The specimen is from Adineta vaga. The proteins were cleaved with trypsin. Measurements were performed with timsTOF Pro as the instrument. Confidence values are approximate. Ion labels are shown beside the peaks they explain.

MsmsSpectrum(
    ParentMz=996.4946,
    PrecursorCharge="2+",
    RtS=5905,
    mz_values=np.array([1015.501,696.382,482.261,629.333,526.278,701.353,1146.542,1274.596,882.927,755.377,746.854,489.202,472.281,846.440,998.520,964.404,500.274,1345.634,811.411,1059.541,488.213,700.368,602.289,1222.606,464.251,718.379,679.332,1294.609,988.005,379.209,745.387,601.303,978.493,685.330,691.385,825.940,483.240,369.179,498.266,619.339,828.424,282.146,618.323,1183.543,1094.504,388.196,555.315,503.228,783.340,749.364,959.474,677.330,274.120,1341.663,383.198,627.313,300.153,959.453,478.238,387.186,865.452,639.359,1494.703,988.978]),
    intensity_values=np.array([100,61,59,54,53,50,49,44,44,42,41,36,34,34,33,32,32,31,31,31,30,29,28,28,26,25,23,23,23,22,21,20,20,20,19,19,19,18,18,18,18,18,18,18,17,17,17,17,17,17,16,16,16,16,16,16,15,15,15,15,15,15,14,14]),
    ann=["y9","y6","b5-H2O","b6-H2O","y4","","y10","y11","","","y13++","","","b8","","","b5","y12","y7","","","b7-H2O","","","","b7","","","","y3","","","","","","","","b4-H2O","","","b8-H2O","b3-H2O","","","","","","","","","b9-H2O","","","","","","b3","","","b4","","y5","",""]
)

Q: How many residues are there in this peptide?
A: Residue count: 18.

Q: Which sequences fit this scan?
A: EVASLFAQMGFDGLFFGR
Chance of being right: 99%

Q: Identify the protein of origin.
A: alpha-mannosidase (EDS130_LOCUS33443, A0A815HR81, Adineta ricciae), residues 1033 to 1050 (not unique: other genes encoding it, 20).

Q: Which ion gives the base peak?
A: m/z 1015.501 is labelled y9, which refers to the last 9 residues (GFDGLFFGR), charge 1+.